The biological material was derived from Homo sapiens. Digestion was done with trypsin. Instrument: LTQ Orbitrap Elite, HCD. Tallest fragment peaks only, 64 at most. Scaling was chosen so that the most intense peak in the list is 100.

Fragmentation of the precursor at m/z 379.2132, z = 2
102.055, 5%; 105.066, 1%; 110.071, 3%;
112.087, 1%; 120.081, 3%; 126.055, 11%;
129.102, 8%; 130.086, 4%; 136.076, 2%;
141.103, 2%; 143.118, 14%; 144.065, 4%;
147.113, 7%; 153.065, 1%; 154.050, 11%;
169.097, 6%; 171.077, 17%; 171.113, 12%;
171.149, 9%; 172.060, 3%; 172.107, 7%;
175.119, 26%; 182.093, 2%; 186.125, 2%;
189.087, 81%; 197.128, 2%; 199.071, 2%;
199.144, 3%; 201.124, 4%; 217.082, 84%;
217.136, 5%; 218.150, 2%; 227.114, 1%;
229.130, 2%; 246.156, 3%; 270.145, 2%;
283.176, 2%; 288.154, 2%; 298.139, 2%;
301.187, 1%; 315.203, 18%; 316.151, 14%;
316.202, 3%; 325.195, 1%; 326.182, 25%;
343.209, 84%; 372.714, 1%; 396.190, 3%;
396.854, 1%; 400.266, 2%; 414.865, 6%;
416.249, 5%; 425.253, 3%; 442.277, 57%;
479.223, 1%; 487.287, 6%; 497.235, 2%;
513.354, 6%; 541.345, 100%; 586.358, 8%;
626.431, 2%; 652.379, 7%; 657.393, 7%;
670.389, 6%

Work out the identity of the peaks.
- E immonium, 102.055
- R-NH3 immonium, 112.087
- internal PA-CO, 141.103
- internal PA, 169.097
- internal VV-CO, 171.149
- y1, 175.119
- a2, 189.087
- internal VP, 197.128
- b2-H2O, 199.071
- internal VV, 199.144
- b2, 217.082
- y2-NH3, 229.130
- y2, 246.156
- a3, 288.154
- b3-H2O, 298.139
- b3, 316.151
- y3-NH3, 326.182
- y3, 343.209
- y4-NH3, 425.253
- y4, 442.277
- y5, 541.345
- y6-H2O, 652.379
- y6, 670.389

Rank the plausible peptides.
SEVVPAR (almost certain, 99%)

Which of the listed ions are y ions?
y1, y2, y3, y4, y5 and y6.

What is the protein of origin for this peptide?
Receptor-interacting serine/threonine-protein kinase 4 (RIPK4, P57078), residues 359 to 365.

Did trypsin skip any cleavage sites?
There are none.

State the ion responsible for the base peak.
The ion y5 gives the peak at m/z 541.345; it corresponds to the last 5 residues (VVPAR), charge 1+.